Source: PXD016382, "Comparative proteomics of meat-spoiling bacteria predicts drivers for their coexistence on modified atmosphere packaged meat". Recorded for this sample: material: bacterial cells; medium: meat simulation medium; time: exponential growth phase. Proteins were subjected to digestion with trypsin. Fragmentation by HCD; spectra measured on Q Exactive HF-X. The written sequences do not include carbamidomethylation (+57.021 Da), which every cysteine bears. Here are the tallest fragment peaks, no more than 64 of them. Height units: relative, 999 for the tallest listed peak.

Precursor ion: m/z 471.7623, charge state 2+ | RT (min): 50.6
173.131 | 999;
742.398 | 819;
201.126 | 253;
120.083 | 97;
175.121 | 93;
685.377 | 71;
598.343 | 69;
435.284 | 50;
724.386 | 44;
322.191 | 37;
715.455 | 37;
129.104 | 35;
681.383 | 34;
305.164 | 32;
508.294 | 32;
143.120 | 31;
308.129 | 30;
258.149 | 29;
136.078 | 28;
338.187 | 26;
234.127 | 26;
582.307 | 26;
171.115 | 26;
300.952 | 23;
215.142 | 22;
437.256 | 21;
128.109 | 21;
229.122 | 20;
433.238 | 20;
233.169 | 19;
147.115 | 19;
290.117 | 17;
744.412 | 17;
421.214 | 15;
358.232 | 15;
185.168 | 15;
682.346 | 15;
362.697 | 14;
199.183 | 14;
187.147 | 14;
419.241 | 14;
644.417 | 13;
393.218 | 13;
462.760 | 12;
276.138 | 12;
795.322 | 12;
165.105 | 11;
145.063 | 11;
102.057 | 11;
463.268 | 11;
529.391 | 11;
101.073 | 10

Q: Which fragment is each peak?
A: 175.121 y1 +R | 322.191 y2 +F | 598.343 y4 +YI | 685.377 y5 +S | 742.398 y6 +G | 201.126 b2 +SL | 258.149 b3 +G | 305.164 y2-NH3 | 724.386 y6-H2O | 362.697 y6-H2O^2 | 419.241 y7-H2O^2 | 173.131 a2 | 462.760 prec-H2O^2 | 143.120 int. LG-CO | 145.063 int. GS | 171.115 int. LG | 290.117 int. GSY-H2O | 308.129 int. GSY | 421.214 int. LGSY | 120.083 immonium F | 136.078 immonium Y

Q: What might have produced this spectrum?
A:
#1 SLGSYIFR (confidence 0.99)

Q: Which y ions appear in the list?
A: y1, y2, y4, y5 and y6.

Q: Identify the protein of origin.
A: Exodeoxyribonuclease 7 large subunit (xseA, A0AAW9K1D2, Carnobacterium maltaromaticum), residues 296 to 303.

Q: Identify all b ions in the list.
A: b2 and b3.

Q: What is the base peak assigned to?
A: m/z 173.131 = a2; the first 2 residues (SL), charge 1+, minus CO.